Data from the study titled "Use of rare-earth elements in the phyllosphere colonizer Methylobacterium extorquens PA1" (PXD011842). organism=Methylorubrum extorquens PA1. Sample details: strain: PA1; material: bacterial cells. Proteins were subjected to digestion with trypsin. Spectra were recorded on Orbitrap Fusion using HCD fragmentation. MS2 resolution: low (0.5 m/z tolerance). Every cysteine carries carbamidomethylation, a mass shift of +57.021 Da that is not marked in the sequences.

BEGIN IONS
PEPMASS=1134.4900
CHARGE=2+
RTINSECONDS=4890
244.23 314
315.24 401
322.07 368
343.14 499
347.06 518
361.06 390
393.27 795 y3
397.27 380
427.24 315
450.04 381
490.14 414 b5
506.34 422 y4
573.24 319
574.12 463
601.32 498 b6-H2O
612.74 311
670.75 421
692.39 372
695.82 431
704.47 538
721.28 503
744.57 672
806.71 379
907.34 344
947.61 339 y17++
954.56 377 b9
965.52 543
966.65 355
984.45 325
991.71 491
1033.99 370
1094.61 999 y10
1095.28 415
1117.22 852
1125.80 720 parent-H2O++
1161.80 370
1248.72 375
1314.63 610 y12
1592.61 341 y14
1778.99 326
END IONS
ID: LGGFDEGYDGYGAEDTDLAFR, 0.90
Molecular formula: C100H138N24O37; Monoisotopic mass: 2266.9655 Da; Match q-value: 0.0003; Protein: Glycosyltransferase (KEC54_06955, A0AAX3WIR6); Species: Methylorubrum extorquens; Precursor neutral mass: 2266.965 Da